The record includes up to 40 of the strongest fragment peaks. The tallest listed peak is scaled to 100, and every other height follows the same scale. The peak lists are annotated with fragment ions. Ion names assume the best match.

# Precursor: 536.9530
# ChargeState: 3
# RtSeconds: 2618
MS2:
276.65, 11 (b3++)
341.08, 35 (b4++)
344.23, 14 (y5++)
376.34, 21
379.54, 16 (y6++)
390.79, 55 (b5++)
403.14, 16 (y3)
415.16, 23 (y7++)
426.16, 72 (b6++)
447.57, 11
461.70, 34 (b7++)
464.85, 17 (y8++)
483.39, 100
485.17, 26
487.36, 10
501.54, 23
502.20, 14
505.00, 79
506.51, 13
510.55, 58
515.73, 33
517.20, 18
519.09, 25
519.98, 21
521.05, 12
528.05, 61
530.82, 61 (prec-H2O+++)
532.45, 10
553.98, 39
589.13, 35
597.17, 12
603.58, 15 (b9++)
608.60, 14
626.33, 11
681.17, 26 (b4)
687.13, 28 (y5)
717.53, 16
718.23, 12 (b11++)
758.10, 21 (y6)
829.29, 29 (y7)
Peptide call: [TMT6plex]-HNAEVAAFHLDR
Posterior probability: 99%
Mods: a TMT 6/10/11-plex tag on the N-terminus
Theoretical neutral mass: 1607.8371 Da
Matched intensity: 42%
Bond coverage: 7 of 11
Source protein: Glycosaminoglycan xylosylkinase (Fam20b, Q8VCS3)
Residues: 144-155
Organism: Mus musculus
Neutral mass: 1607.837 Da

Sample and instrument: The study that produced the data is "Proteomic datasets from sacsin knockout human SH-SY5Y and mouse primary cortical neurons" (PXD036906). organism=Mus musculus. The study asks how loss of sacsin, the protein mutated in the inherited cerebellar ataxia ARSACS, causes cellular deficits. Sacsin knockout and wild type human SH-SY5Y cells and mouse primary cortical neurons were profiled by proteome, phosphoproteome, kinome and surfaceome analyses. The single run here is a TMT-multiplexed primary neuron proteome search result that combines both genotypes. Digestion was done with trypsin. Fragmentation used: CID. Fragments were measured at unit resolution, so match them within 0.5 m/z.